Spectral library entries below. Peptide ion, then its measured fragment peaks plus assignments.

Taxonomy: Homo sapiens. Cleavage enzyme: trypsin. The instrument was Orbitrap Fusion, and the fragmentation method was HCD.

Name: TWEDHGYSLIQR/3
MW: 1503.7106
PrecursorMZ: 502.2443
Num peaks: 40
129.065 16
130.065 6
132.081 13
141.189 3
159.091 16 W immonium
160.042 4
169.049 5
170.059 5
175.119 14 y1
178.053 33
187.086 14
260.058 14
260.139 34 a2
286.151 11 y2-NH3
288.134 11 b2
292.085 16
299.059 5
303.178 17 y2
336.131 4
364.125 12 internal EDH-H2O
382.134 11 internal EDH
416.262 30 y3
421.143 5
487.263 31 y8++
527.259 5
529.346 17 y4
544.779 4 y9++
545.278 6
574.226 5
584.213 4
600.294 32 y10-H2O++
609.296 12 y10++
609.799 12 y10++ isotope
616.378 57 y5
693.832 14 y11-NH3++
702.335 11 y11++
779.440 35 y6
836.460 100 y7
973.523 14 y8
1088.545 6 y9
Confidence in the match: 0.99

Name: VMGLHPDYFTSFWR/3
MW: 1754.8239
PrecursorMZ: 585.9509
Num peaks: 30
120.081 14 F immonium
155.118 28
159.092 3 W immonium
175.118 5 y1
203.121 22 a2
213.088 3 internal PD
231.114 4 b2
290.162 15
308.172 13 internal GLH
344.171 5 y2-NH3
361.197 4 y2
411.216 11
439.214 13 internal MGLH
508.267 9 y3
538.284 3 b5
595.300 21 y4
669.307 12 y10-H2O++
678.323 9 y10++
696.348 28 y5
763.363 4 y12++
763.866 5 y12++ isotope
828.888 5 y13++
829.386 9 y13++ isotope
843.408 5 y6
885.426 4 a8
913.427 4 b8
1006.476 25 y7
1121.504 12 y8
1201.547 4 y9-NH3
1218.556 100 y9
Confidence in the match: 0.99